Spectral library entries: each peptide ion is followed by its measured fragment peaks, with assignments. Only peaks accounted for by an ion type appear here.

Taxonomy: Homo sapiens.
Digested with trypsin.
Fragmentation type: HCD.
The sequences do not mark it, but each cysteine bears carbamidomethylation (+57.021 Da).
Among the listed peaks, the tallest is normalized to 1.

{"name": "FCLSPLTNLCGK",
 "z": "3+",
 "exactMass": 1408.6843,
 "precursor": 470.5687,
 "mass": [120.08,129.10,130.09,133.04,147.11,173.13,183.15,185.09,201.12,204.13,211.14,216.10,246.13,274.12,280.11,308.11,329.18,343.14,361.15,364.16,421.19,442.74,477.25,490.21,508.22,574.26,591.29,605.28,692.34,787.41,884.46],
 "i": [1.00,0.23,0.09,0.12,0.12,0.05,0.04,0.04,0.08,0.18,0.05,0.14,0.17,0.10,0.06,0.28,0.08,0.05,0.10,0.39,0.12,0.15,0.21,0.16,0.24,0.06,0.18,0.08,0.23,0.06,0.06],
 "ion": ["immonium F","y1-H2O","y1-NH3","immonium C(cam)","y1","internal-LS-CO","internal-PL-CO","internal-SP","internal-LS","y2","internal-PL","internal-TN","internal-CL-CO","internal-CL","a2","b2","internal-LTN","internal-CLS-H2O","internal-CLS","y3","b3","y8-H2O 2+","y4","b4-H2O","b4","y5-NH3","y5","b5","y6","y7-H2O","y8-H2O"]}
Posterior probability: 0.99

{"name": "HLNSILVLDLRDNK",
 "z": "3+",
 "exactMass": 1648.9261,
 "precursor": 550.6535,
 "mass": [110.07,129.10,147.11,223.16,251.15,261.16,315.17,323.19,434.22,437.25,452.23,547.30,565.31,645.37,660.39,678.40,695.40,743.37,760.40,777.47,856.46,873.48,972.55,1085.64],
 "i": [1.00,0.42,0.20,0.56,0.68,0.46,0.17,0.37,0.16,0.16,0.44,0.46,0.60,0.59,0.15,0.91,0.22,0.17,0.83,0.27,0.20,0.83,0.50,0.22],
 "ion": ["immonium H","y1-H2O","y1","a2","b2","y2","internal-LNS","y5 2+","b4-H2O","y7 2+","b4","b5-H2O","b5","y5","b6-H2O","b6","b12 2+","y6-NH3","y6","b7","y7-NH3","y7","y8","y9"]}
Posterior probability: 0.99

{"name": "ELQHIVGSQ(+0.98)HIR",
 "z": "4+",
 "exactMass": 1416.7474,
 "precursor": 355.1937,
 "mass": [110.07,175.12,213.13,223.15,225.12,251.15,288.20,321.17,340.68,349.68,349.86,399.22,425.26,490.24,536.29,554.30,603.32,641.34,698.36,797.43],
 "i": [0.72,0.46,0.42,0.28,0.14,0.17,0.61,0.23,0.18,0.82,0.35,0.39,0.89,0.30,0.12,0.29,0.12,0.18,1.00,0.30],
 "ion": ["immonium H","y1","y3 2+","internal-HI-CO","b2-H2O","internal-HI","y2","y5 2+","y6-H2O 2+","y6 2+","y9 3+","y7 2+","y3","b4-H2O","y4-H2O","y4","b5-H2O","y5","y6","y7"]}
Posterior probability: 0.99

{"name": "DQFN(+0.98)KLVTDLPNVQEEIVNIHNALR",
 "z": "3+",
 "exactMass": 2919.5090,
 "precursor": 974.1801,
 "mass": [101.07,110.07,120.08,175.12,201.12,212.10,244.09,244.13,311.17,473.28,610.34,697.31,723.42,837.47,846.43,864.95,873.46,930.00,930.50,936.54,1049.61,1175.60,1178.66,1307.68,1308.66,1418.72],
 "i": [0.30,0.29,0.53,0.29,0.25,1.00,0.82,0.17,0.44,0.47,0.97,0.30,0.45,0.90,0.31,0.27,0.45,0.16,0.26,0.90,0.36,0.70,0.54,0.61,0.41,0.34],
 "ion": ["immonium Q","immonium H","immonium F","y1","internal-VT","internal-PN","b2","internal-N(+0.98)K","internal-PNV","y4","y5","internal-PNVQEE","y6","y7","b7","y15-NH3 2+","y15 2+","y16 2+","y16 2+ M+1","y8","y9","b10","y10","y11","b23-NH3 2+","y12-NH3"]}
Posterior probability: 0.95